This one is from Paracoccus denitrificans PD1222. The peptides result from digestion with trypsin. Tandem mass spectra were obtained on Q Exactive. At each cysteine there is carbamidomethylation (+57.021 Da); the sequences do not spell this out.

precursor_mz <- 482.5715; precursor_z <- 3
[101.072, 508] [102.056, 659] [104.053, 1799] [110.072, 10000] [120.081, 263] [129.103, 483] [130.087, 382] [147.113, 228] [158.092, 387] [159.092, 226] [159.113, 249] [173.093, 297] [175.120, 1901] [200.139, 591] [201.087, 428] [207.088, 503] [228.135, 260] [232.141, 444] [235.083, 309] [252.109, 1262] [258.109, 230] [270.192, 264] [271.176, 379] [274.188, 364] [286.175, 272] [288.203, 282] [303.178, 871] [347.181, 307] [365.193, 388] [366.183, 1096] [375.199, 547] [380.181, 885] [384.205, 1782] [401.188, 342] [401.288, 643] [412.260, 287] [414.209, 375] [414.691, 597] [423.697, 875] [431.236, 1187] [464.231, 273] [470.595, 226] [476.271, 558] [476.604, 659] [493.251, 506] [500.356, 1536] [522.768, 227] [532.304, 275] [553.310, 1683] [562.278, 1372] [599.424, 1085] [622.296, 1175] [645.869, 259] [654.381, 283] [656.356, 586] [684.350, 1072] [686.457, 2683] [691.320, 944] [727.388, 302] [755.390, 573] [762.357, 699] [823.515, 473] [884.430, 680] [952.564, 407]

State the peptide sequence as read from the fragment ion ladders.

Since the precursor at m/z 482.5715 has charge 3+, its neutral mass is 1444.693 Da.

Reading the y ions from the C-terminus, with water plus a proton (19.018) as the start:
y1 175.120: +156.102 = R
y2 232.141: +57.021 = G
y3 303.178: +71.037 = A
y4 431.236: +128.058 = Q
y5 562.278: +131.042 = M
y6 691.320: +129.042 = E
y7 762.357: +71.037 = A
From the final y ion to the full peptide (MH+): 683.34 = a stretch that the mass alone does not identify

Series: b; read from: N-terminus; start: a proton (1.007):
b2 270.192: +269.185 = a gap that fits L/I + R (order open)
b? 553.310: +283.118 = a gap that fits P + W (order open)
b? 684.350: +131.040 = M
b? 755.390: +71.040 = A
b? 884.430: +129.040 = E

The steps fix [269.185][283.118]MAEMQAGR, where a mass stands for residues that they leave open.

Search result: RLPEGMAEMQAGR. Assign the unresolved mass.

- RL: calculated 269.185, observed 269.185
- PEG: calculated 283.117, observed 283.118
Whole peptide: calculated 1444.692 Da, measured 1444.693.

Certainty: 99%
Marked peaks: 175.120 = y1 | 104.053 = imm M | 553.310 = b5 | 562.278 = y5 | 431.236 = y4 | 684.350 = b6 | 691.320 = y6 | 303.178 = y3 | 762.357 = y7 | 884.430 = b8 | 102.056 = imm E | 656.356 = a6 | 755.390 = b7 | 101.072 = imm Q | 232.141 = y2 | 158.092 = y1-NH3 | 414.209 = y4-NH3 | 727.388 = a7 | 270.192 = b2
Probable second peptide in the scan: HNLQEHSVVLIR/3 at m/z 482.27, with 252.109 = b2 | 288.203 = y2 | 365.193 = b3 | 401.288 = y3 | 493.251 = b4 | 500.356 = y4 | 599.424 = y5 | 622.296 = b5 | 686.457 = y6 | 823.515 = y7 | 952.564 = y8